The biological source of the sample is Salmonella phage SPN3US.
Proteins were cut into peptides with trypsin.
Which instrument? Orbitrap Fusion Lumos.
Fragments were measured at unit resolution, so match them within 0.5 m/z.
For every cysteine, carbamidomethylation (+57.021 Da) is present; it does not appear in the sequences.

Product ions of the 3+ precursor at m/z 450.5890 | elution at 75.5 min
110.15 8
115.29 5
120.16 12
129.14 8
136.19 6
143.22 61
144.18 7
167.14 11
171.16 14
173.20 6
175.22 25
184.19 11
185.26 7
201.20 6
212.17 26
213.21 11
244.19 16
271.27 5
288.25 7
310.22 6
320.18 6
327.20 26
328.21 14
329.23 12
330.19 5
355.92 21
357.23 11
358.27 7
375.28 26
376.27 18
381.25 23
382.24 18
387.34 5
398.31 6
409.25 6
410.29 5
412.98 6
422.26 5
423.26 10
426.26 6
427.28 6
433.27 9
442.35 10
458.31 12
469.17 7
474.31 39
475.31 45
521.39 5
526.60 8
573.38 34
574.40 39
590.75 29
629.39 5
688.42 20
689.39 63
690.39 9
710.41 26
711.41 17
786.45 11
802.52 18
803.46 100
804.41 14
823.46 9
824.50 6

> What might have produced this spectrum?
1. GLGADLLHDAVLR [0.99]

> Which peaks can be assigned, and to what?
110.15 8 imm H
115.29 5 unknown
120.16 12 unknown
129.14 8 unknown
136.19 6 unknown
143.22 61 a2
144.18 7 unknown
167.14 11 unknown
171.16 14 b2
173.20 6 unknown
175.22 25 y1
184.19 11 unknown
185.26 7 unknown
201.20 6 unknown
212.17 26 unknown
213.21 11 unknown
244.19 16 unknown
271.27 5 unknown
288.25 7 y2
310.22 6 unknown
320.18 6 unknown
327.20 26 unknown
328.21 14 unknown
329.23 12 unknown
330.19 5 unknown
355.92 21 y6^2+
357.23 11 unknown
358.27 7 unknown
375.28 26 unknown
376.27 18 unknown
381.25 23 unknown
382.24 18 unknown
387.34 5 y3
398.31 6 unknown
409.25 6 unknown
410.29 5 unknown
412.98 6 unknown
422.26 5 unknown
423.26 10 unknown
426.26 6 unknown
427.28 6 unknown
433.27 9 unknown
442.35 10 unknown
458.31 12 y4
469.17 7 y8^2+
474.31 39 unknown
475.31 45 unknown
521.39 5 unknown
526.60 8 y9^2+
573.38 34 y5
574.40 39 unknown
590.75 29 y11^2+
629.39 5 unknown
688.42 20 unknown
689.39 63 unknown
690.39 9 unknown
710.41 26 y6
711.41 17 unknown
786.45 11 unknown
802.52 18 unknown
803.46 100 unknown
804.41 14 unknown
823.46 9 y7
824.50 6 unknown

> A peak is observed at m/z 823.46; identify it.
Assignment for m/z 823.46: y7, i.e. the last 7 residues (LHDAVLR), charge 1+.

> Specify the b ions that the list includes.
b2.

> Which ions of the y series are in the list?
y1, y2, y3, y4, y5, y6, y7, y8, y9 and y11.

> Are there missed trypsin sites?
No.